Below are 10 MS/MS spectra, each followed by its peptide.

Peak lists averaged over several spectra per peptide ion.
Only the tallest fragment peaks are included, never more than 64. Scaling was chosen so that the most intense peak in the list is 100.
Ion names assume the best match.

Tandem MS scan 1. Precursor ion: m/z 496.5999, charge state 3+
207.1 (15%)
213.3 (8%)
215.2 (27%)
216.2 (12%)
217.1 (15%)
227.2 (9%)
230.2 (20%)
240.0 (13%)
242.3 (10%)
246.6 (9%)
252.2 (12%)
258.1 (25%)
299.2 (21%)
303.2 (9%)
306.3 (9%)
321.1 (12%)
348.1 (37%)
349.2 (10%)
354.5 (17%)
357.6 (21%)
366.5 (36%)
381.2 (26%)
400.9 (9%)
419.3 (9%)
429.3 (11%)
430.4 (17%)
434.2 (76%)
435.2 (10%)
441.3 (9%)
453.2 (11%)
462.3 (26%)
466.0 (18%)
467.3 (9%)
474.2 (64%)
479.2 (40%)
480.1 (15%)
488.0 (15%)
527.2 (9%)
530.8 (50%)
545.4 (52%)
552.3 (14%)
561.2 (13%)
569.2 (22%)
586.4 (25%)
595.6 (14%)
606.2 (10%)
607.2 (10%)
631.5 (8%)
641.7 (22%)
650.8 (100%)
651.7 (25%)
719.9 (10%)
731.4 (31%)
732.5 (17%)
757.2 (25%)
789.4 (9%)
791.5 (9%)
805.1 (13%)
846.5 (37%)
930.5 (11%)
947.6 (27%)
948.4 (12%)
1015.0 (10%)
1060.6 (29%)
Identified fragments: {"303.2": "y2 +KR", "545.4": "y4 +IE", "731.4": "y5 +W", "366.5": "y5^2+", "846.5": "y6 +D", "947.6": "y7 +T", "474.2": "y7^2+", "1060.6": "y8 +I", "530.8": "y8^2+", "595.6": "y9^2+ +E", "299.2": "b3 +GLQ", "732.5": "y5 isotope", "948.4": "y7 isotope"}
Best match: GLQEITDWIEKR (very high, 99%)
Share of listed intensity explained: 30%
Species: Escherichia coli

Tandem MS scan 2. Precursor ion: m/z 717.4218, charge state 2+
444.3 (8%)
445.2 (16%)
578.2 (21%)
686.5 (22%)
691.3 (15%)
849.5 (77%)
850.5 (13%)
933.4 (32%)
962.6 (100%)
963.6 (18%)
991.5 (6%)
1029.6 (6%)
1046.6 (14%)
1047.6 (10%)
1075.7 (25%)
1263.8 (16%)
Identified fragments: {"445.2": "y5", "686.5": "y7 +QL", "849.5": "y8 +Y", "962.6": "y9 +L", "1075.7": "y10 +I", "1263.8": "y12 +ST", "444.3": "a5", "850.5": "y8 isotope", "963.6": "y9 isotope"}
Best match: GISTILYQLAVGAK (high, 90%)
Share of listed intensity explained: 74%

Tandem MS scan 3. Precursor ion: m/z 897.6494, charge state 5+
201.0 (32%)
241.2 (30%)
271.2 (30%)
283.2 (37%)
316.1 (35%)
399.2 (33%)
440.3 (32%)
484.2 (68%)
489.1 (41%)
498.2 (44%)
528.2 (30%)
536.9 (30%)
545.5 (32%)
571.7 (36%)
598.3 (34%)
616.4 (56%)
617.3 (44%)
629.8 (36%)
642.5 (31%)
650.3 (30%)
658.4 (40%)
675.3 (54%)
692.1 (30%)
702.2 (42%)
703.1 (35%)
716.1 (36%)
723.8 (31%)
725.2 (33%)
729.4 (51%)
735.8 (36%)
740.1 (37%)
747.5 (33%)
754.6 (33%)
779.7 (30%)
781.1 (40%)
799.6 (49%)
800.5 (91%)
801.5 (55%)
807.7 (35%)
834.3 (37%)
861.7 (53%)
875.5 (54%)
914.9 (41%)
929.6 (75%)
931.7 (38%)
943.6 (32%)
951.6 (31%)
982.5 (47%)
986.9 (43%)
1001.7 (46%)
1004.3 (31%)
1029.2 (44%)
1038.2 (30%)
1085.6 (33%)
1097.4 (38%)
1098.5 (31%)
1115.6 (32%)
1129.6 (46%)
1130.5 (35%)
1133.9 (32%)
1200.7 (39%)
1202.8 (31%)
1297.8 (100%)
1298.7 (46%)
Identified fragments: {"545.5": "y4", "616.4": "y5 +A", "729.4": "y6 +L", "800.5": "y7 +A", "929.6": "y8 +E", "1129.6": "y10 +TV", "1200.7": "y11 +A", "440.3": "b5", "271.2": "y2-NH3", "528.2": "y4-NH3", "1297.8": "y12 or b13", "801.5": "y7 isotope", "1130.5": "y10 isotope"}
Best match: IAPASM(+15.99)EVNALPSIADIPLYDADVQQEDGFPATVEALAEQIR (high, 90%)
Share of listed intensity explained: 26%

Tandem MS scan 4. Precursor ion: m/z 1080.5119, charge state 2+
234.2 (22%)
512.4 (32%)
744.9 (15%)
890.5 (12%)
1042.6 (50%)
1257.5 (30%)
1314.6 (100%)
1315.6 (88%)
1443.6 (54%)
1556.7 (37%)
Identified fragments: {"234.2": "y2 +SK", "512.4": "y4 +DY", "1042.6": "y9", "1257.5": "y11 +SQ", "1314.6": "y12 +G", "1443.6": "y13 +E", "1556.7": "y14 +L", "1315.6": "y12 isotope"}
Best match: LETFLLEGSQGNDLMDYSK (high, 90%)
Share of listed intensity explained: 94%
Species: Escherichia coli

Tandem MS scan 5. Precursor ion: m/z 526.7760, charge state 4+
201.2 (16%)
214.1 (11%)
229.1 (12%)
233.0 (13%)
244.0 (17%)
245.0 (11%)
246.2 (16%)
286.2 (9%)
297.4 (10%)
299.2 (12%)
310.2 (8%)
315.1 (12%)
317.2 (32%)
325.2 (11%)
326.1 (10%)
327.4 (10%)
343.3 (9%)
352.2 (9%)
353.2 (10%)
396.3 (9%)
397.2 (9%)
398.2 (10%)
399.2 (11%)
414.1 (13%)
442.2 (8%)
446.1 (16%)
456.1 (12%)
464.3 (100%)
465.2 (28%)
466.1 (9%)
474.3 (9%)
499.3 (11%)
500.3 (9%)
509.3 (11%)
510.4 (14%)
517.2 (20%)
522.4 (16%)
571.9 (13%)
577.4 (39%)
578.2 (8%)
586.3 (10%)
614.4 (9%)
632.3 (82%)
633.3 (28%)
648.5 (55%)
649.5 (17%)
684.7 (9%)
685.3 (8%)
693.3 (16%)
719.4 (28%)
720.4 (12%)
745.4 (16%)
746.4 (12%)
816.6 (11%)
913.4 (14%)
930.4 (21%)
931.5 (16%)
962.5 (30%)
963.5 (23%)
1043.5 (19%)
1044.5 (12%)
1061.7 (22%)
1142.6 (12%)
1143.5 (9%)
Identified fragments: {"246.2": "y2 +AR", "317.2": "y3 +A", "464.3": "y4 +F", "577.4": "y5 +L", "648.5": "y6 +A", "719.4": "y7 +A", "962.5": "y9 +NE", "1061.7": "y10 +V", "517.2": "b6", "632.3": "b7 +D", "745.4": "b8 +L", "930.4": "b10 +AN", "1043.5": "b11 +L", "1142.6": "b12 +V", "571.9": "b12^2+", "693.3": "b14^2+ +NE", "229.1": "y2-NH3", "299.2": "y3-H2O", "499.3": "b6-H2O", "465.2": "y4 isotope", "578.2": "y5 isotope", "633.3": "b7 isotope", "649.5": "y6 isotope", "720.4": "y7 isotope", "963.5": "y9 isotope", "1044.5": "b11 isotope", "1143.5": "b12 isotope"}
Best match: PGFSGADLANLVNEAALFAAR (very high, 98%)
Share of listed intensity explained: 63%
Species: Escherichia coli

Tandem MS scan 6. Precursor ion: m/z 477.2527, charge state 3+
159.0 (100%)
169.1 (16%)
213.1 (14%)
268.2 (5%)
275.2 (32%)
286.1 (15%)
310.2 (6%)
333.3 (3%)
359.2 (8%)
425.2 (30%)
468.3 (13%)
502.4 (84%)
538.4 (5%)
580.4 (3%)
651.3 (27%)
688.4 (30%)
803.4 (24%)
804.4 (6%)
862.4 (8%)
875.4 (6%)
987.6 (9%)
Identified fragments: {"502.4": "y4", "688.4": "y5 +W", "803.4": "y6 +D", "987.6": "y8 +LA", "286.1": "y2-NH3", "425.2": "b4-H2O", "538.4": "b5-H2O", "159.0": "immonium W", "804.4": "y6 isotope"}
Best match: IDLTLADWAQQR (high, 90%)
Share of listed intensity explained: 68%
Species: Escherichia coli

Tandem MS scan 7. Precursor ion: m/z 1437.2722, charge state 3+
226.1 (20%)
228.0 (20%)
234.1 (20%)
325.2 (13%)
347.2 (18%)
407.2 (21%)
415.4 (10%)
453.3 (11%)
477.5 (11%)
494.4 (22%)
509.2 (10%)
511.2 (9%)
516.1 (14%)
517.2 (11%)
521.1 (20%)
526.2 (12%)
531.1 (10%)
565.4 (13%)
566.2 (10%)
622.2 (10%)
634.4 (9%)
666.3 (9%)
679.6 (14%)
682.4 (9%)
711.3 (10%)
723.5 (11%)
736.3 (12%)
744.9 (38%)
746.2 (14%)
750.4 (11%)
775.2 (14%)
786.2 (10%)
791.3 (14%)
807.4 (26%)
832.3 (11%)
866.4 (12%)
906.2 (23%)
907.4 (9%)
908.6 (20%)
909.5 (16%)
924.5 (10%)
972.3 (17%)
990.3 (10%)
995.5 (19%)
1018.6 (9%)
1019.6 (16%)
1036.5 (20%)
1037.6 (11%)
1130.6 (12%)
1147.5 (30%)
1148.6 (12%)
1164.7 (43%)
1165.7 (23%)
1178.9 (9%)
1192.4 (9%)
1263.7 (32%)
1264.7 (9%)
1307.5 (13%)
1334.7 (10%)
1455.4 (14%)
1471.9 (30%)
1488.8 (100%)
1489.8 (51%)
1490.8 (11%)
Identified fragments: {"234.1": "y2 +SK", "347.2": "y3 +L", "494.4": "y4 +F", "565.4": "y5 +A", "750.4": "y7 +AN", "807.4": "y8 +G", "908.6": "y9 +T", "1036.5": "y10 +Q", "1164.7": "y11 +Q", "1263.7": "y12 +V", "1334.7": "y13 +A", "1488.8": "y15 +PG", "744.9": "y15^2+", "1471.9": "y28^2+", "228.0": "b2 +LN", "634.4": "b5 +YQD", "1018.6": "y10-H2O", "866.4": "b7-H2O", "1037.6": "y10 isotope", "1165.7": "y11 isotope", "1264.7": "y12 isotope", "1489.8": "y15 isotope"}
Best match: LNYQDYSYYSAPSC(+57.02)GNC(+57.02)DDTC(+57.02)ASEPGAVQQTGANAFLSK (high, 90%)
Share of listed intensity explained: 50%
Species: Escherichia coli

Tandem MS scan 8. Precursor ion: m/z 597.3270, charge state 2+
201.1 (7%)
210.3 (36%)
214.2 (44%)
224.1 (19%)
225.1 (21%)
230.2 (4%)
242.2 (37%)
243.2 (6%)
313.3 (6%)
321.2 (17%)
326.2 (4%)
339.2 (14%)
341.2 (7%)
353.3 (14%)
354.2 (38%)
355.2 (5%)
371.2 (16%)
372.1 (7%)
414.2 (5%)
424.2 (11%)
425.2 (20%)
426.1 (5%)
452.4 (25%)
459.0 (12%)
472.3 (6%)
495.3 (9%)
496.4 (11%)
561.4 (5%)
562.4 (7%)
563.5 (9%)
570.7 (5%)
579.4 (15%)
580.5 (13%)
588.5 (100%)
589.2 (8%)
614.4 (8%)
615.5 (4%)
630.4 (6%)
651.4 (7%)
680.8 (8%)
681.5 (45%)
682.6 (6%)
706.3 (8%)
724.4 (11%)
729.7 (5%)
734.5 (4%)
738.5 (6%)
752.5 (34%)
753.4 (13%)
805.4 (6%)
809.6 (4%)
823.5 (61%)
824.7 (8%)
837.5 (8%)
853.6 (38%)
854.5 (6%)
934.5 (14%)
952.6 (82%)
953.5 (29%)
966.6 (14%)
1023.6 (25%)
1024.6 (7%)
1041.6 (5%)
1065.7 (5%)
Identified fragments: {"452.4": "y4", "681.5": "y6 +TQ", "341.2": "y6^2+", "752.5": "y7 +A", "823.5": "y8 +A", "952.6": "y9 +E", "1065.7": "y10 +L", "242.2": "b2 +QL", "371.2": "b3 +E", "614.4": "b6 +AAT", "562.4": "y5-H2O", "563.5": "y5-NH3", "734.5": "y7-H2O", "934.5": "y9-H2O", "224.1": "b2-H2O", "225.1": "b2-NH3", "353.3": "b3-H2O", "354.2": "b3-NH3", "424.2": "b4-H2O", "425.2": "b4-NH3", "495.3": "b5-H2O", "496.4": "b5-NH3", "724.4": "b7-H2O", "214.2": "a2", "414.2": "a4", "588.5": "p-H2O^2+", "355.2": "b3-NH3 isotope", "426.1": "b4-NH3 isotope", "615.5": "b6 isotope", "682.6": "y6 isotope", "753.4": "y7 isotope", "824.7": "y8 isotope", "953.5": "y9 isotope"}
Best match: QLEAATQL(+6.02)EGK (very high, 99%)
Share of listed intensity explained: 70%
Species: Escherichia coli

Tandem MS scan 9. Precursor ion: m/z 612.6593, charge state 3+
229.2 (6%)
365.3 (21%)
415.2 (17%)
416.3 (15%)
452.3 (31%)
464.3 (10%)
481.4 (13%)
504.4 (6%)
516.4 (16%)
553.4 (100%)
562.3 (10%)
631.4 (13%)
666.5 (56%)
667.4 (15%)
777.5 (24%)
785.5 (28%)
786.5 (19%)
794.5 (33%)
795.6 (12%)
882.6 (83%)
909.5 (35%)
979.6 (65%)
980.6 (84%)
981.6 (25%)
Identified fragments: {"365.3": "y3 +VL(+6.02)K", "452.3": "y4 +S", "553.4": "y5 +T", "666.5": "y6 +I", "794.5": "y7 +Q", "909.5": "y8 +D", "980.6": "y9 +A", "464.3": "b8^2+", "777.5": "y7-NH3", "504.4": "b4-H2O", "667.4": "y6 isotope", "795.6": "y7 isotope", "981.6": "y9 isotope"}
Best match: FLFNNGYADQITSVL(+6.02)K (high, 90%)
Share of listed intensity explained: 61%
Species: Escherichia coli

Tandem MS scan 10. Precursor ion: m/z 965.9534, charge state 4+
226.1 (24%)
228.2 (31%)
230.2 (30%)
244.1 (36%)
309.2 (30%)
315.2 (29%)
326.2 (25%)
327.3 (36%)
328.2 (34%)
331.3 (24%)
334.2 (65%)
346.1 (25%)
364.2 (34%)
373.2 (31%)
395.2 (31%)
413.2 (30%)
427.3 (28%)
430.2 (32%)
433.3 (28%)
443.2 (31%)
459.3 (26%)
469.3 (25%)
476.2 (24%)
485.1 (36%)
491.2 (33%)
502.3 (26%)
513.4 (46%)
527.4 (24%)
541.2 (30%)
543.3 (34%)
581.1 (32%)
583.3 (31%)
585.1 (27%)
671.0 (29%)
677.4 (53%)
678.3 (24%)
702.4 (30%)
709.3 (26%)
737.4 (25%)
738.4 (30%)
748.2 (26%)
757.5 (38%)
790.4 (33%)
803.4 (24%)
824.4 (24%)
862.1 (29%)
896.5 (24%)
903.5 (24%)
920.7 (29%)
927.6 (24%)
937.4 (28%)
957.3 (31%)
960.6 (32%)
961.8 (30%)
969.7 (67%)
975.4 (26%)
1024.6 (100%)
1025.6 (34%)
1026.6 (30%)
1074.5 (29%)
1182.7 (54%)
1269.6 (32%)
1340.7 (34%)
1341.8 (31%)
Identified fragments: {"491.2": "y4", "677.4": "y6 +SV", "790.4": "y7 +L", "927.6": "y8 +H", "1024.6": "y9 +P", "1182.7": "y11 +GT", "1269.6": "y12 +S", "1340.7": "y13 +A", "671.0": "y13^2+", "969.7": "y19^2+", "334.2": "b3 +DAF", "433.3": "b4 +V", "975.4": "b9", "1074.5": "b10 +V", "824.4": "b15^2+", "543.3": "b5-H2O", "678.3": "y6 isotope", "1025.6": "y9 isotope", "1341.8": "y13 isotope"}
Best match: DAFVQGEDIVLSEEN(+0.98)EFPTQVGDASGTPHLSVGC(+57.02)VR (high, 90%)
Share of listed intensity explained: 36%
Species: Escherichia coli

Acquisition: Taxonomy: Escherichia coli. Fragmented using HCD. MS2 resolution: low (0.5 m/z tolerance).